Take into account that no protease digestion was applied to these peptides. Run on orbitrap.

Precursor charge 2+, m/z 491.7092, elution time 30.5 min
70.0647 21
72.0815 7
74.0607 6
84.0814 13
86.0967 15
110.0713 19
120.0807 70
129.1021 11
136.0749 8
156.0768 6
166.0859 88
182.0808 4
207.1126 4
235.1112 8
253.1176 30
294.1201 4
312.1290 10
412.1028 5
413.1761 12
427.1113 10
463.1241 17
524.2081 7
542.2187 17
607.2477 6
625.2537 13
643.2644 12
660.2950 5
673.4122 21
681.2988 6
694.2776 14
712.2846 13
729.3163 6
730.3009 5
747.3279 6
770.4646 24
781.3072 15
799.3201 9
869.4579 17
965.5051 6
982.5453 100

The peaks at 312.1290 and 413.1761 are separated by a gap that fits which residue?
The interval measures 101.0471 and matches threonine (T), residue mass 101.0477.

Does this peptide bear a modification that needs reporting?
No, none to report.

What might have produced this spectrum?
SSHTETSSF
Probability: 99%

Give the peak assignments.
74.0607 = immonium T, 110.0713 = immonium H, 120.0807 = immonium F, 166.0859 = y_1, 253.1176 = y_2, 294.1201 = b_3-H2O, 312.1290 = b_3, 413.1761 = b_4, 524.2081 = b_5-H2O, 542.2187 = b_5, 625.2537 = b_6-H2O, 643.2644 = b_6, 712.2846 = b_7-H2O, 730.3009 = b_7, 799.3201 = b_8-H2O

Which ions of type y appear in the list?
y1 and y2.